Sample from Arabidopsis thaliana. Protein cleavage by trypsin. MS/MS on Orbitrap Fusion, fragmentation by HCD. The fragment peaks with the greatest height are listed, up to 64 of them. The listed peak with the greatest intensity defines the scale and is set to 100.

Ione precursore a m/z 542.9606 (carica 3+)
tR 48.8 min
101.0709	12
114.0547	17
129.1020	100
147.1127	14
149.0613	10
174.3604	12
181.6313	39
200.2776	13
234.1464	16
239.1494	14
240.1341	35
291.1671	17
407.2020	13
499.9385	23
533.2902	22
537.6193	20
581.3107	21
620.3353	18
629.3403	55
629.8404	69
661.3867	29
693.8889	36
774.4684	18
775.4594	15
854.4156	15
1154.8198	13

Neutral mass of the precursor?
Evaluating 3 × (m/z − 1.00728) gives 1625.860 Da.

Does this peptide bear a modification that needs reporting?
Yes, namely acetylation on the N-terminus.

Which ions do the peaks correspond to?
147.1127  y1
234.1464  y2
291.1671  y3
533.2902  y5
661.3867  y6
774.4684  y7
629.3403  y11(2+)
114.0547  b1
129.1020  y1-H2O
620.3353  y11-H2O(2+)
101.0709  immonium Q
629.8404  y11(2+) 13C

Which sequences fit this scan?
(+42.01)-AQKPEEQLKELGSK
Posterior probability: 99%

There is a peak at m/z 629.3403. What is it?
The signal at m/z 629.3403 corresponds to y11(2+), namely the last 11 residues (PEEQLKELGSK), charge 2+.

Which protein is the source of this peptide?
Sister chromatid cohesion protein PDS5 homolog A (PDS5A, B6EUB3), residues 2 to 15; it is shared, with other genes numbering 4.

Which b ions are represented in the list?
b1.